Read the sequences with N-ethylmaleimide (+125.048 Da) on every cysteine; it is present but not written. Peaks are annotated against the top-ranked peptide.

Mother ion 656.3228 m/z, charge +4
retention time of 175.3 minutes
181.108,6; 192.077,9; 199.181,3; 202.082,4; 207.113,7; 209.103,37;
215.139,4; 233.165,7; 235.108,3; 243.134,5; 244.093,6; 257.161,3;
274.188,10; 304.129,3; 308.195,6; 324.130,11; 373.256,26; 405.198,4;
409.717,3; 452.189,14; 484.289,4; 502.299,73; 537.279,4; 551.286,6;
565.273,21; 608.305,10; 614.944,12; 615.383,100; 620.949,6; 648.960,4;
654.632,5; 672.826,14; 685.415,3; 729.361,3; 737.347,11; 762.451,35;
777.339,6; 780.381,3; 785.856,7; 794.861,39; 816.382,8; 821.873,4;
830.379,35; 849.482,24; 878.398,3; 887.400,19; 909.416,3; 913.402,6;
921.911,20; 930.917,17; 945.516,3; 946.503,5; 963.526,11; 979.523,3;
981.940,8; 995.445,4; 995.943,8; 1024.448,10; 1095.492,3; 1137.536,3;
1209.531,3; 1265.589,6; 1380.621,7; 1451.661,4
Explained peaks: 181.108 a2 | 202.082 int NS | 207.113 int SF-CO | 209.103 b2 | 215.139 int LE-CO | 235.108 int SF | 243.134 int LE | 244.093 int NE | 257.161 y2-NH3 | 274.188 y2 | 308.195 y5++ | 324.130 b3 | 373.256 y3 | 409.717 b8++ | 452.189 b5 | 484.289 y4-H2O | 502.299 y4 | 537.279 a6 | 551.286 b10++ | 565.273 b6 | 608.305 b11++ | 615.383 y5 | 620.949 b17+++ | 672.826 b12++ | 737.347 b13++ | 762.451 y6 | 780.381 int PRPWNE | 785.856 b14-H2O++ | 794.861 b14++ | 821.873 b15-NH3++ | 830.379 b15++ | 849.482 y7 | 878.398 b16-H2O++ | 887.400 b16++ | 921.911 b17-H2O++ | 930.917 b17++ | 945.516 y8-H2O | 946.503 y8-NH3 | 963.526 y8 | 995.445 b18-H2O++ | 995.943 b18-NH3++
Peptide call: AHN[+0.9840]GALPRPWNEEDANSFLEVVR
Confidence: confident, 99%
Also possible: -
Modified residues: deamidation on N3
Intensity explained: 84%
Backbone bonds with an ion: 17 of 22
Protein match: E1 ubiquitin-activating enzyme (Uba1, Q8T0L3)
Residues: 487-509
Species: Drosophila melanogaster
Residues whose order the peaks leave open: A1-H2, G4-A5, P7-R8, P9-W10, V22-R23

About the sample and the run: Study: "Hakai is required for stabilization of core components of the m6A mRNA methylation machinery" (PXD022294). Sampled organism(s): Drosophila melanogaster. Conditions of this sample: strain: S2R+; material: cells; genotype: control knockdown (lacZ dsRNA). For digestion, trypsin was used. Setup: Q Exactive Plus, HCD.